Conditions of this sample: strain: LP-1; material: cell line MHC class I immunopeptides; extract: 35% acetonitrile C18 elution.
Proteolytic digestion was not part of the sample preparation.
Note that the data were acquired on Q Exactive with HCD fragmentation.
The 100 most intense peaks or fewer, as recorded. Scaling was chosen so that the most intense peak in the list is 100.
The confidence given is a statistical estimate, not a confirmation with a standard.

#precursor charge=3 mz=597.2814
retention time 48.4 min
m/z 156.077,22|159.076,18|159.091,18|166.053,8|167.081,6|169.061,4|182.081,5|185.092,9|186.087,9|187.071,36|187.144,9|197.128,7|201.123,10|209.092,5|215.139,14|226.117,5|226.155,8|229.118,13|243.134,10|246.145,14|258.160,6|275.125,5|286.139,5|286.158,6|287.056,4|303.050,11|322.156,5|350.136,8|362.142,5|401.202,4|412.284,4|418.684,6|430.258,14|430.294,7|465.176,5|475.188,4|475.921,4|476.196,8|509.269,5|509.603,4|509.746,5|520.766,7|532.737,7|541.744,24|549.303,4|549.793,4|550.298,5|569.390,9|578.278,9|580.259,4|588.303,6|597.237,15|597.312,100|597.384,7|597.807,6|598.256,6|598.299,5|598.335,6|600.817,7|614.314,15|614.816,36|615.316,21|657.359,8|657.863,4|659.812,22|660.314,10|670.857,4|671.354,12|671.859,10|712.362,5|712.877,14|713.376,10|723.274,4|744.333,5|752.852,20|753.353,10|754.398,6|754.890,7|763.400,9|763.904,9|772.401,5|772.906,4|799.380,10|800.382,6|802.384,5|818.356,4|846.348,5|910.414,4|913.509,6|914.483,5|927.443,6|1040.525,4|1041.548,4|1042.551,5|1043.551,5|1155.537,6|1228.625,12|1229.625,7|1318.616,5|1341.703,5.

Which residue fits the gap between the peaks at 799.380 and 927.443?
Gap: 128.063 | Match: glutamine (Q) | Residue mass: 128.059

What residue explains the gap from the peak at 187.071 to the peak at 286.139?
Observed 99.068, residue mass 99.068, matched to valine (V).

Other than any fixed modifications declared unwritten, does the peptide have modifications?
No modifications to list.

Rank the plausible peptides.
1) GEVWYDIQSYQKHH	almost certain

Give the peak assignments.
156.077 y1
159.076 a2
159.091 imm(W)
169.061 b2-H2O
187.071 b2
275.125 y2-H2O
286.139 b3
465.176 int. WYD
520.766 y8++
578.278 y9++
659.812 y10++
660.314 y10++ iso1
744.333 y11-NH3++
752.852 y11++
753.353 y11++ iso1
799.380 y6
800.382 y6 iso1
802.384 y12++
910.414 y7-NH3
927.443 y7
1040.525 y8
1318.616 y10